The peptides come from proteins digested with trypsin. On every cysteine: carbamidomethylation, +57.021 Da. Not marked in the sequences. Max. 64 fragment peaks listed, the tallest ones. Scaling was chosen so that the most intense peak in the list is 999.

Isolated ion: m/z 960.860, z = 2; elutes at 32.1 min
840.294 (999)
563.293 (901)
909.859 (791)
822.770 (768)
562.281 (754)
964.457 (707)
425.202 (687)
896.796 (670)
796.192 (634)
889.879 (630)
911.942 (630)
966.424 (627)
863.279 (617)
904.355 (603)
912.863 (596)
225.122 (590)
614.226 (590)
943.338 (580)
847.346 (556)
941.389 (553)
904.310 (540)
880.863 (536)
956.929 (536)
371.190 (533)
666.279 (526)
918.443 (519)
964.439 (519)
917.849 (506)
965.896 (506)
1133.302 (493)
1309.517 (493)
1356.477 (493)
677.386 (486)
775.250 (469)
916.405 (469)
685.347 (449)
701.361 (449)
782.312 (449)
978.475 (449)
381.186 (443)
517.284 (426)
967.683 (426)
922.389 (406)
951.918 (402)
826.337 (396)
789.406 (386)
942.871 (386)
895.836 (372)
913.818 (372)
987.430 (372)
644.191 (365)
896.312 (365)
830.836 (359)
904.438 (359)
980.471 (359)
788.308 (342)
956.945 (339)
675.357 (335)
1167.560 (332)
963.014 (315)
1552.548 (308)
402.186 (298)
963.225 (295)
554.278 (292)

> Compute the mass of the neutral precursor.
1919.705 Da, the result of (m/z minus 1.00728) times 2.

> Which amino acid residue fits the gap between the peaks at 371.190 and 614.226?
The separation is 243.036, consistent with tyrosine (Y) with phosphorylation at residue mass 243.030.

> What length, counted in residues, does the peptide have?
A total of 13 residues.

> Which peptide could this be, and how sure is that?
IQEY[Phospho]CY[Phospho]DNIHFMK (99%)

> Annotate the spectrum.
- 562.281: y(4)
- 675.357: y(5)
- 789.406: y(6)
- 904.438: y(7)
- 840.294: y(11)++
- 904.310: y(12)++
- 371.190: b(3)
- 614.226: b(4)
- 225.122: b(2)-NH3

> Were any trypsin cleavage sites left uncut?
None were missed.